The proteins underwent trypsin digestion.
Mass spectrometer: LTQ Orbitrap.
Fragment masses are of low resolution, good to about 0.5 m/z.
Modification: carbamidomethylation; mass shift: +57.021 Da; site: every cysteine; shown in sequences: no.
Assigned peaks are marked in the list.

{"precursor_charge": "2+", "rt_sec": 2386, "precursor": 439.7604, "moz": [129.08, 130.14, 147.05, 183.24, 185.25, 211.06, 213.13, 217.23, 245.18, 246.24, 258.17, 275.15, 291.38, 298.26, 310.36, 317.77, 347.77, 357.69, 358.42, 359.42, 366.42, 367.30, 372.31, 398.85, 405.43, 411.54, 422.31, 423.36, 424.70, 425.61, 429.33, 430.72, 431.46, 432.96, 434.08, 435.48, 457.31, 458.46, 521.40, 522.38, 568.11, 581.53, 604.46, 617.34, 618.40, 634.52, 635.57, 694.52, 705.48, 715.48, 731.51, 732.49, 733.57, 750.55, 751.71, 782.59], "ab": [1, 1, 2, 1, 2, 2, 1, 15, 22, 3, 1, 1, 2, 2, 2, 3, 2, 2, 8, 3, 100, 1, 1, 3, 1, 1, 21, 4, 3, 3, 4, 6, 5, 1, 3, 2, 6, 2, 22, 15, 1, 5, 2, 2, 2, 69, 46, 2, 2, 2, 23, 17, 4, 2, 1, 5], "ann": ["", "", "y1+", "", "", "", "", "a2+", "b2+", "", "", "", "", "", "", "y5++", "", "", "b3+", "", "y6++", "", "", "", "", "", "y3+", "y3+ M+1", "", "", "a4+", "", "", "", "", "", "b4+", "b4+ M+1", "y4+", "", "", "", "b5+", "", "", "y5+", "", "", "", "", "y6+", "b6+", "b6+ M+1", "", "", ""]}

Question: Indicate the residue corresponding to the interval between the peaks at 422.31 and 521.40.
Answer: A gap of 99.09 fits valine (V), residue mass 99.07.

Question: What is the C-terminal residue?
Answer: That is lysine (K).

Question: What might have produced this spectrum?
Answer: FPLVFQK (confidence 0.99)

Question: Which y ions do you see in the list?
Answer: y1, y3, y4, y5 and y6.

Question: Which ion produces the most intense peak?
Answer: The peak at m/z 366.42 comes from y6++, that is, the last 6 residues (PLVFQK), charge 2+.

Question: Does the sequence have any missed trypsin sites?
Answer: Missed sites: 0.